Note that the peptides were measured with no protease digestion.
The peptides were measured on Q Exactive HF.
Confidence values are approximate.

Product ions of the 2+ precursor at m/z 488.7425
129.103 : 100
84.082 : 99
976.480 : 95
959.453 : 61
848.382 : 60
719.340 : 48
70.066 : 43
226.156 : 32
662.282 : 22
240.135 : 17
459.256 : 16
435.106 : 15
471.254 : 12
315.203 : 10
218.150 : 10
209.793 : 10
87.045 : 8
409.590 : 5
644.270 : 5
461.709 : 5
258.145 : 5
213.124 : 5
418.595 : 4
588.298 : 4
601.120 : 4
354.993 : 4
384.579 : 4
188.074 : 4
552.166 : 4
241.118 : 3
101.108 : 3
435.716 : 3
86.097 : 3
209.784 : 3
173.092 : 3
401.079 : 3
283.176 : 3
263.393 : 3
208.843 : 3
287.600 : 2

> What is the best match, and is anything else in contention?
  KEMESGPKA (near certain)

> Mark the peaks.
218.150 -> y(2) | 315.203 -> y(3) | 459.256 -> y(5) | 588.298 -> y(6) | 719.340 -> y(7) | 848.382 -> y(8) | 258.145 -> b(2) | 662.282 -> b(6) | 240.135 -> b(2)-H2O | 241.118 -> b(2)-NH3 | 644.270 -> b(6)-H2O | 101.108 -> a(1) | 976.480 -> prec | 283.176 -> internal GPK | 70.066 -> immonium P | 84.082 -> immonium K-NH3